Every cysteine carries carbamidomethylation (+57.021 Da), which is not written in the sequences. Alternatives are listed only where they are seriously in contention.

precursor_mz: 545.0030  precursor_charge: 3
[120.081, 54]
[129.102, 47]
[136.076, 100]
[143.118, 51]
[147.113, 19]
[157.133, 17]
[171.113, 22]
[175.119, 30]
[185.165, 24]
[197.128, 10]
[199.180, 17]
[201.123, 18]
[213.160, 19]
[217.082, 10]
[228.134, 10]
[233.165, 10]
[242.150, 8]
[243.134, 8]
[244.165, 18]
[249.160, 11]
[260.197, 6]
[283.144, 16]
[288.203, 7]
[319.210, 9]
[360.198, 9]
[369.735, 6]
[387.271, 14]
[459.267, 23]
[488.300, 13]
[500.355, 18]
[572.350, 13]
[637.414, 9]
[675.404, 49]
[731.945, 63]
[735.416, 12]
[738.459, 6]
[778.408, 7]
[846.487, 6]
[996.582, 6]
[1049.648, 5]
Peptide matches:
#1 GLLGSRPTITHIVLR: 99%
Modified residues: none
Chemical formula: C73H129N23O19
Monoisotopic mass: 1631.9835 Da
Intensity explained: 38%
Bond coverage: 9 of 14
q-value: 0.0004
Observed mass: 1631.987 Da
Annotation: 143.118 (a2), 171.113 (b2), 175.119 (y1), 288.203 (y2), 319.210 (y5^2+), 369.735 (y6^2+), 387.271 (y3), 488.300 (y13^3+), 500.355 (y4), 637.414 (y5), 675.404 (y12^2+), 731.945 (y13^2+), 738.459 (y6), 996.582 (b10), 1049.648 (y9)

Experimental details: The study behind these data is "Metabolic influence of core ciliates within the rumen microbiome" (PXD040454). Source organism: Capra hircus. Sample details: material: rumen fluid. Enzyme: trypsin. The instrument used was Q Exactive HF.